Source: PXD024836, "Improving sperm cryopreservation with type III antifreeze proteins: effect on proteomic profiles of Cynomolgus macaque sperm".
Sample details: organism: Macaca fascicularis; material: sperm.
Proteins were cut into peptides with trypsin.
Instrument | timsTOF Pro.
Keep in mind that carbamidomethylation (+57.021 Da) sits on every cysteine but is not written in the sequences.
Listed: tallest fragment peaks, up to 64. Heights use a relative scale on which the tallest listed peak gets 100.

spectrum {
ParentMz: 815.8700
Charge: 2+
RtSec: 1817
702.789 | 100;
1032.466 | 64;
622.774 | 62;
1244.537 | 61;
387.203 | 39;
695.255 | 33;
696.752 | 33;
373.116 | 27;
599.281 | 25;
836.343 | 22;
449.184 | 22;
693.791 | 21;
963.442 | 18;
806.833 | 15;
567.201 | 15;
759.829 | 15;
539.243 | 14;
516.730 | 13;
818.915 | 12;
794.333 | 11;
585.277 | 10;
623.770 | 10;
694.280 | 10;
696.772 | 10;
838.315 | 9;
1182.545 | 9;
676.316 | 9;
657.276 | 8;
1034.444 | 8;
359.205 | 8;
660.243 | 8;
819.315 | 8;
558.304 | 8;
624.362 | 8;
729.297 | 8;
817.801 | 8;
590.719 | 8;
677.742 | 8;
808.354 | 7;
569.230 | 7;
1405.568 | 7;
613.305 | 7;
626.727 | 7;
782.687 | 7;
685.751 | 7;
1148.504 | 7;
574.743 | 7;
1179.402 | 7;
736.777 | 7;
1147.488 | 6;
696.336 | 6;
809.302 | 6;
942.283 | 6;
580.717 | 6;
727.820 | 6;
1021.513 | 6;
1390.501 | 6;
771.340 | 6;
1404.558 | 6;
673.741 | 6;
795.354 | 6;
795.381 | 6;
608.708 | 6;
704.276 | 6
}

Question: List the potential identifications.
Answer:
1. LLCPDPVCQVCNR (confidence 99%)

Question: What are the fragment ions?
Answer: y3 at 449.18, y5 at 676.32, y6 at 836.34, y8 at 1032.47, y8++ at 516.73, y9 at 1147.49, y10 at 1244.54, y10++ at 622.77, y11 at 1404.56, y11++ at 702.79, b3 at 387.20, b5 at 599.28, b6 at 696.34, b10 at 1182.55, y6-NH3 at 819.32, y11-H2O++ at 693.79, y11-NH3++ at 694.28, a3 at 359.21, int(CPD) at 373.12, int(PDPVC) at 569.23, y11 isotope at 1405.57